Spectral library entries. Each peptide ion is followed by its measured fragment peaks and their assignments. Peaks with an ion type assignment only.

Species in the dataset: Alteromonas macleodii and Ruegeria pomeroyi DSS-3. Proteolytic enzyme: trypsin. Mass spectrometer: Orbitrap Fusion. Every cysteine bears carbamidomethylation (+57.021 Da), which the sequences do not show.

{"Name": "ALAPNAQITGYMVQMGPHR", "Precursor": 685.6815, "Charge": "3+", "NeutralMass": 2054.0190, "peaks": [[157.133, 8410, "a2+"], [158.093, 1337, "y1-NH3+"], [175.119, 6080, "y1+"], [185.128, 9999, "b2+"], [256.166, 1140, "b3+"], [283.140, 3352, "internal APN"], [314.145, 1125, "internal NAQ"], [354.176, 1324, "internal APNA"], [409.232, 1930, "y3+"], [411.198, 2858, "internal PNAQ"], [466.251, 5409, "y4+"], [524.284, 1288, "internal PNAQI"], [597.289, 5000, "y5+"], [708.328, 1151, "y6-NH3+"], [725.349, 5726, "y6+"], [824.414, 3457, "y7+"], [955.453, 2003, "y8+"], [1118.524, 1064, "y9+"], [1175.547, 2455, "y10+"], [1276.579, 4439, "y11+"], [1389.676, 1064, "y12+"], [1390.684, 1491, "y12+ iso1"]]}
Match probability: 0.99

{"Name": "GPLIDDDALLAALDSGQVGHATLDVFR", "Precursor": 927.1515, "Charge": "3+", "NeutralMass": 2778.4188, "peaks": [[155.081, 8759, "b2+"], [175.119, 2546, "y1+"], [240.170, 3308, "a3+"], [268.165, 9999, "b3+"], [300.154, 2229, "internal DAL"], [346.087, 1499, "internal DDD"], [417.126, 2744, "internal DDDA"], [421.256, 4055, "y3+"], [693.858, 1516, "y13++"], [694.359, 2333, "y13++ iso1"], [750.414, 2531, "y6+"], [821.452, 3093, "y7+"], [843.433, 1566, "y16++"], [843.938, 1977, "y16++ iso1"], [878.952, 2179, "y17++"], [879.446, 2561, "y17++ iso1"], [935.500, 2023, "y18++"], [958.505, 1594, "y8+"], [1015.532, 5297, "y9+"], [1114.603, 2390, "y10+"], [1200.103, 1986, "y23++"], [1386.705, 3449, "y13+"], [1501.739, 3679, "y14+"], [1614.830, 1996, "y15+"], [1685.865, 2199, "y16+"], [1686.854, 2563, "y16+ iso1"], [1756.905, 2539, "y17+"]]}
Match probability: 0.90